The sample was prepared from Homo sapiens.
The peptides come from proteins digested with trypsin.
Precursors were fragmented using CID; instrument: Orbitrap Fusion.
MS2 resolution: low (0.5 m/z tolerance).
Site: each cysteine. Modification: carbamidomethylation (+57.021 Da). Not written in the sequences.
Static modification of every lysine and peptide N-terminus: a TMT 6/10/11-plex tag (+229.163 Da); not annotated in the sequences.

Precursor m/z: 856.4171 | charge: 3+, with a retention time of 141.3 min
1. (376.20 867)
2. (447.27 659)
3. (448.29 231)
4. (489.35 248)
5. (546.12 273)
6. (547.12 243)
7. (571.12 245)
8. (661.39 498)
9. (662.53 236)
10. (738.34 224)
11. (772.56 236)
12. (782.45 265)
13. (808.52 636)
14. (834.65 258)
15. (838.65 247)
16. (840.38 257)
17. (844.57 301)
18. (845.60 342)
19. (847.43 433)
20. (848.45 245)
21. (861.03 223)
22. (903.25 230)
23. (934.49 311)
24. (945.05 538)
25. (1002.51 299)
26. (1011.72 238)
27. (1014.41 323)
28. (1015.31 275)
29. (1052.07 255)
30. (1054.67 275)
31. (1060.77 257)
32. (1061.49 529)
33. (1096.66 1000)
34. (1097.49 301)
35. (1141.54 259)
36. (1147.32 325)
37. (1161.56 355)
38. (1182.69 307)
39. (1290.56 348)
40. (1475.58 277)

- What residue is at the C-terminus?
  Lysine (K).

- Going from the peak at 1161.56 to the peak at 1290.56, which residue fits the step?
  The spacing of 129.00 matches glutamate (E), whose residue mass is 129.04.

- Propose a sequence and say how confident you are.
  EEYESFFEGQSASWDVAK [99%]

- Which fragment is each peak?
  376.20 is y1+ | 447.27 is y2+ | 448.29 is y2+ 13C | 661.39 is y4+ | 662.53 is y4+ 13C | 738.34 is b10++ | 808.52 is b12-H2O++ | 847.43 is y5+ | 848.45 is y5+ 13C | 861.03 is b13++ | 934.49 is y6+ | 945.05 is b14-H2O++ | 1002.51 is b15-H2O++ | 1011.72 is b15++ | 1014.41 is b6+ | 1052.07 is b16-H2O++ | 1060.77 is b16++ | 1096.66 is b17++ | 1161.56 is b7+ | 1290.56 is b8+ | 1475.58 is b10+

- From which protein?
  Receptor-type tyrosine-protein phosphatase kappa (PTPRK, Q15262), residues 889 to 906.

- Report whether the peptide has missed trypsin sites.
  None.

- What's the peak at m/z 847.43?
  m/z 847.43, ion y5+, the last 5 residues (WDVAK), charge 1+.

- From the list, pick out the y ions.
  y1, y2, y4, y5 and y6.